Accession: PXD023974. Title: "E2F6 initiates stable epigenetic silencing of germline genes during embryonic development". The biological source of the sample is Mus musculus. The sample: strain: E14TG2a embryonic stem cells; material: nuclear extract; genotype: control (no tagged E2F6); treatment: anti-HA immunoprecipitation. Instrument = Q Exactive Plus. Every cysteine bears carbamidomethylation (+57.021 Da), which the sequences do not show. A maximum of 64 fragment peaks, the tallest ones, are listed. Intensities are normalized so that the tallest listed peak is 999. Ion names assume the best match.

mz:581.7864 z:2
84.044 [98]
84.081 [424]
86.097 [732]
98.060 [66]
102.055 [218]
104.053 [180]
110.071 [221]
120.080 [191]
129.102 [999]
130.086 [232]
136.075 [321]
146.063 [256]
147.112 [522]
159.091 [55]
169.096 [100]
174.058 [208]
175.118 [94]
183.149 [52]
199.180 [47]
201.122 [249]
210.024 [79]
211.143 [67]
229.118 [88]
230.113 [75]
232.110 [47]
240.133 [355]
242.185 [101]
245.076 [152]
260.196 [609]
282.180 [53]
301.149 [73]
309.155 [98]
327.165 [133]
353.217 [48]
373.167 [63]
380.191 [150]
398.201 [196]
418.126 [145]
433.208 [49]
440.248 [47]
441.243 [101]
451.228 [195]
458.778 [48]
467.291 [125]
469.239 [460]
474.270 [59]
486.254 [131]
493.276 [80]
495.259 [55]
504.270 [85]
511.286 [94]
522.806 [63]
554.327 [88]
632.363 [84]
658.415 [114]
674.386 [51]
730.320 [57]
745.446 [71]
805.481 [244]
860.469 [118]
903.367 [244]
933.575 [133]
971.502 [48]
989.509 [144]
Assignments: immonium E-H2O at 84.044, immonium K-NH3 at 84.081, immonium L/I at 86.097, immonium E at 102.055, immonium M at 104.053, y1-H2O at 129.102, y1-NH3 at 130.086, a1 at 146.063, y1 at 147.112, b1 at 174.058, y2-H2O at 242.185, y2 at 260.196, int KED at 373.167, b3 at 418.126, y4-H2O at 486.254, y8^2 at 495.259, y5 at 632.363, y6 at 745.446, y7 at 860.469, b7 at 903.367, y8-H2O at 971.502, y8 at 989.509
Ranked matches:
1) (ac)-MEDLKEDIK [near certain]
PTMs: acetylation on the N-terminus
Formula: C49H83N11O19S
Precursor error: -0.4 ppm
Bonds covered: 6 of 8
Protein's organism: Mus musculus